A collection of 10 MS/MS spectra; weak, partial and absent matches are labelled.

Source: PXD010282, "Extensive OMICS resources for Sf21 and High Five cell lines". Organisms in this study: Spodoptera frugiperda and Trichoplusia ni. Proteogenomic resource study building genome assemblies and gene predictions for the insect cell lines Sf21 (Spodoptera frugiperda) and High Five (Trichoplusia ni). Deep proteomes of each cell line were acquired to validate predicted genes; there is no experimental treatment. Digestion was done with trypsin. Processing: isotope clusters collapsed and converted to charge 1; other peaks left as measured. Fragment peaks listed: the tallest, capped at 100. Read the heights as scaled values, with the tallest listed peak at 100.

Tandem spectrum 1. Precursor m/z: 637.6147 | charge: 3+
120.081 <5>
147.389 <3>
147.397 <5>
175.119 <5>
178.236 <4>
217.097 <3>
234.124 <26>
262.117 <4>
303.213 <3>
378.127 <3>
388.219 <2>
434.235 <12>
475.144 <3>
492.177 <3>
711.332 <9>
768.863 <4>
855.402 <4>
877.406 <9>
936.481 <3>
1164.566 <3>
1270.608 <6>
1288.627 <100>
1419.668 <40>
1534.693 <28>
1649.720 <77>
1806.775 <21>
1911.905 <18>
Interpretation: NFDDMPASRPGSSDTSAR, 0.90
Bond coverage: 7 of 17
Species: Trichoplusia ni
Assignments:
y13: 1288.627
y16: 1649.720
y14: 1419.668
y15: 1534.693
a2: 234.124
y4: 434.235
y9: 877.406
y13-H2O: 1270.608
y1: 175.119
imm F: 120.081
b2: 262.117
b4: 492.177
internal FDD: 378.127
b4-NH3: 475.144

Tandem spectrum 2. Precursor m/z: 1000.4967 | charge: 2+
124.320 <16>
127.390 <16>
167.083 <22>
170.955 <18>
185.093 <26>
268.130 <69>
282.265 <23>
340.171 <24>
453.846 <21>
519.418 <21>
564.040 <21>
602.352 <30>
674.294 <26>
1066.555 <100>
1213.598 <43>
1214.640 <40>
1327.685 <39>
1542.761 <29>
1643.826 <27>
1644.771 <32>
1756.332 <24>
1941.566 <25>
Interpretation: PSTATTDIFTDFTGLDVAK, 0.90
Bond coverage: 7 of 18
Assignments:
y10: 1066.555
b3-H2O: 268.130
y11: 1213.598
y6: 602.352
y14: 1542.761
y15: 1643.826
b2: 185.093
b7: 674.294
b2-H2O: 167.083

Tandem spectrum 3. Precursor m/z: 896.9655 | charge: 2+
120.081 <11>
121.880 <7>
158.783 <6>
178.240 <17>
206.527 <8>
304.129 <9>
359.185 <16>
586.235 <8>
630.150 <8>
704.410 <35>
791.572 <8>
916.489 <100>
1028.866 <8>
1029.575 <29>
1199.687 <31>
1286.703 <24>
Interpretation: SSFANSGLLPDTILW[Oxidation]R, 0.35 / another sequence or form, 0.65
Assignments:
y7: 916.489
y5: 704.410
y10: 1199.687
y8: 1029.575
y11: 1286.703
y2-H2O: 359.185
imm F: 120.081
b3-H2O: 304.129

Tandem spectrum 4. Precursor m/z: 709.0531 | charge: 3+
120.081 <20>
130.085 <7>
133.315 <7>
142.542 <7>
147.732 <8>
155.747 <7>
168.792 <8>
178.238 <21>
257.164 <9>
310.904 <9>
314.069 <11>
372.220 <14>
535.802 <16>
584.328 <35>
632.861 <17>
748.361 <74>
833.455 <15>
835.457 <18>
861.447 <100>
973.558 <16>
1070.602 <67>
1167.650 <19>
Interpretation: PPQPEAQIPPPPVLQNFQK, 0.90
Bond coverage: 4 of 18
Species: Trichoplusia ni
Peptide ends: one end was not made by the enzyme
Assignments:
b8: 861.447
b7: 748.361
y9: 1070.602
y10 2+: 584.328
imm F: 120.081
y10: 1167.650
y11 2+: 632.861
y9 2+: 535.802
a8: 833.455
y1-NH3: 130.085

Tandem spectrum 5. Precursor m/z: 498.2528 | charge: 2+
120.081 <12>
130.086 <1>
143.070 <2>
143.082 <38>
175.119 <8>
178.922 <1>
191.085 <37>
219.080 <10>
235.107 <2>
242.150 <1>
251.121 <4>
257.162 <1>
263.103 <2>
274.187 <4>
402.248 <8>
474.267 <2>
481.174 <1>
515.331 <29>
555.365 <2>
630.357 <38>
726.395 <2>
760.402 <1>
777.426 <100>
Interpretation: SMFDLQVR, 0.99
Bond coverage: 6 of 7
Peptide ends: one end was not made by the enzyme
Assignments:
y6: 777.426
y5: 630.357
a2: 191.085
y4: 515.331
imm F: 120.081
b2: 219.080
y3: 402.248
y1: 175.119
y2: 274.187
internal FD: 263.103
internal FD-CO: 235.107
internal LQ: 242.150
y2-NH3: 257.162
b4: 481.174
y6-NH3: 760.402

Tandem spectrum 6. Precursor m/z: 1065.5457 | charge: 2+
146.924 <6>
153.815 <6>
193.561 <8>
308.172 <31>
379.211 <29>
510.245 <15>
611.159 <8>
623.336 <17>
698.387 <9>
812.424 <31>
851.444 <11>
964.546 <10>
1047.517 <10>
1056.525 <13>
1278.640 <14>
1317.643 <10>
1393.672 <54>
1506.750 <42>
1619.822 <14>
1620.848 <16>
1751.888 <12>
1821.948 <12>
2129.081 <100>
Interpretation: VAHAMLLDLTHDNPSPLER selected as M+1, 0.99
Bond coverage: 9 of 18
Species: Trichoplusia ni
Assignments:
p: 2129.081
y12: 1393.672
y13: 1506.750
y7: 812.424
b3: 308.172
b4: 379.211
b6: 623.336
b5: 510.245
y14: 1619.822
y11: 1278.640
p-NH3 2+: 1056.525
y16: 1821.948
b8: 851.444
b9: 964.546
b12: 1317.643
y6: 698.387

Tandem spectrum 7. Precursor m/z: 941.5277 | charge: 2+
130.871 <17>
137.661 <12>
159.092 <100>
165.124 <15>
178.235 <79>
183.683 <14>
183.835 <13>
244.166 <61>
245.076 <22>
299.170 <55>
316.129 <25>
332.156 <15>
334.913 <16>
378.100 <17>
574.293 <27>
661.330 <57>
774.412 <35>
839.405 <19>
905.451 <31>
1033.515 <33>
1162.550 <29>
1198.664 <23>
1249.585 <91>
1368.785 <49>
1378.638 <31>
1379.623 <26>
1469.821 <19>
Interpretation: LANLTGLIVNNDSNVVPK selected as M+1, 0.35 / another sequence or form, 0.65
Assignments:
y2: 244.166
b3: 299.170
y11: 1198.664
y14: 1469.821

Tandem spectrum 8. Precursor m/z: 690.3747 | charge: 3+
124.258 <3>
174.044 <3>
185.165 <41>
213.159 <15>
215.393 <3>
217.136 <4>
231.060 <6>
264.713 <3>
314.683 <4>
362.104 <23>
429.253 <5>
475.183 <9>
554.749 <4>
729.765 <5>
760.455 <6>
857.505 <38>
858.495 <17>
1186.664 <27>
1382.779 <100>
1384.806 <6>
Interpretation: VIN[Deamidated]DMIPVSELPFNVRPK, 0.85 / another sequence or form, 0.15
Bond coverage: 5 of 17
Assignments:
y12: 1382.779
a2: 185.165
y7: 857.505
y10: 1186.664
internal N[Deamidated]DM: 362.104
b2: 213.159
internal N[Deamidated]D: 231.060
y6: 760.455
y7 2+: 429.253

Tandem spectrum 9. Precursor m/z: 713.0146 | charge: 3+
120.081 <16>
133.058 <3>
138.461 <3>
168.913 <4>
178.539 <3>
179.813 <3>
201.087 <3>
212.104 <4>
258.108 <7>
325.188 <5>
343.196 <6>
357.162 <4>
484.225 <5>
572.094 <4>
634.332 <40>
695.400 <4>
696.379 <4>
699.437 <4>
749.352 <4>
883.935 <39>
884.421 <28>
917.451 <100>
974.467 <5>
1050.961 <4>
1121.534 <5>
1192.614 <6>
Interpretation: EAGIPDGVVNFVPADGPTFGR with a sodium ion in place of a proton (+21.982 Da) (unlocalised), 0.30 / EAGLPDGVVNFVPADGPTFGR with a sodium ion in place of a proton (+21.982 Da) (unlocalised), 0.05 / another sequence or form, 0.65
Mass alone cannot separate the I and L versions.
Assignments for the first candidate:
y9: 917.451
y6: 634.332
y17 2+: 883.935
imm F: 120.081
b3: 258.108
b11: 1121.534
b10: 974.467
y7: 749.352
b2: 201.087

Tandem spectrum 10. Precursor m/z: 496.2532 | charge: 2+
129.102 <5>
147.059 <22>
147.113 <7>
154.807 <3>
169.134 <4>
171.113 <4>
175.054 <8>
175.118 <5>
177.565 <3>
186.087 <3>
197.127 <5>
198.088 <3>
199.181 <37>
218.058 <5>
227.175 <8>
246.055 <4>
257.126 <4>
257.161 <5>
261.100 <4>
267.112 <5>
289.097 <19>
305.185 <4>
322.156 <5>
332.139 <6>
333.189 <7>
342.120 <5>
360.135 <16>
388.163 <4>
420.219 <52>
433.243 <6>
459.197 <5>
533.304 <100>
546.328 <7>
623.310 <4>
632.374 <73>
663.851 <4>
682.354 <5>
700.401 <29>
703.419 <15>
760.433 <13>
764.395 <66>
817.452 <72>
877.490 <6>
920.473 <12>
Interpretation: ACGGAVLSSAR, 0.99
Bond coverage: 9 of 10
Species: Trichoplusia ni
Assignments:
y5: 533.304
y6: 632.374
y9: 817.452
y4: 420.219
a2: 147.059
b4: 289.097
b5: 360.135
y7: 703.419
y8: 760.433
y10: 920.473
b2: 175.054
y3: 333.189
a5: 332.139
y1: 175.118
internal CGG: 218.058
b5-H2O: 342.120
b6: 459.197
a4: 261.100
internal AV: 171.113
internal GGA: 186.087